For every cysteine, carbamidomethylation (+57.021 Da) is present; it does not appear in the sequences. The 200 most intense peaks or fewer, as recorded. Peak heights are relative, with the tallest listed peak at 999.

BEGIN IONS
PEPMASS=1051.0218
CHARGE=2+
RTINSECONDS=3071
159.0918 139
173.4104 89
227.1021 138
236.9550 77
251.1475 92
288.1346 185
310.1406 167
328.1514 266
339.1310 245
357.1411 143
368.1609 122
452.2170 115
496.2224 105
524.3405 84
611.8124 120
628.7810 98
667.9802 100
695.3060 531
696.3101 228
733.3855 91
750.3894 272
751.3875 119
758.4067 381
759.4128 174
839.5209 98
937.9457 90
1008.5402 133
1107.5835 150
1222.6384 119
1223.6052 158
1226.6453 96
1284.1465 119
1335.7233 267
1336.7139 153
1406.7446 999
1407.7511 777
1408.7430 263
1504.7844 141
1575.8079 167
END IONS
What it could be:
  LHGVTQNPFLDLAPETWY 90%
PTMs: none
Molecular formula: C99H141N23O28
Theoretical neutral mass: 2100.0316 Da
Explained intensity: 63%
Bond coverage: 7 of 17
Protein: Bacterial extracellular solute-binding protein (FEAC_09250, A0A0D8FVB3)
Protein positions: 592-609
Species: Ferrimicrobium acidiphilum
Measured neutral mass: 2100.029 Da
Specificity: one end was not made by the enzyme
Stretches of unproven order: L1-H2, G3-N7, P8-L10, P14-T16, W17-Y18
Labelled peaks: y2 = 368.1609, y5 = 695.3060, b2 = 251.1475, b7 = 750.3894, b10 = 1107.5835, b11 = 1222.6384, b11++ = 611.8124, b12 = 1335.7233, b13 = 1406.7446, internal-PE = 227.1021, internal-TW = 288.1346, internal-PET-H2O = 310.1406, internal-PET = 328.1514, Imm-W = 159.0918, y5 iso1 = 696.3101, b7 iso1 = 751.3875, b13 iso1 = 1407.7511, b13 iso2 = 1408.7430

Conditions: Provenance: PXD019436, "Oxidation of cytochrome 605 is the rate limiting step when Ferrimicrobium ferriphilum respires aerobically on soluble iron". This one is from Ferrimicrobium acidiphilum DSM 19497. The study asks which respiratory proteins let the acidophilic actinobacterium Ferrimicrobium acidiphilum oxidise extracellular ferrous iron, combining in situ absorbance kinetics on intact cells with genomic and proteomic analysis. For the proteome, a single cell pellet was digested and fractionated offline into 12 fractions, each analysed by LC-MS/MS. Sample details: strain: DSM 19497; material: cells. The protease here was trypsin. The fragmentation method was HCD, and the measurements were made on Orbitrap Fusion.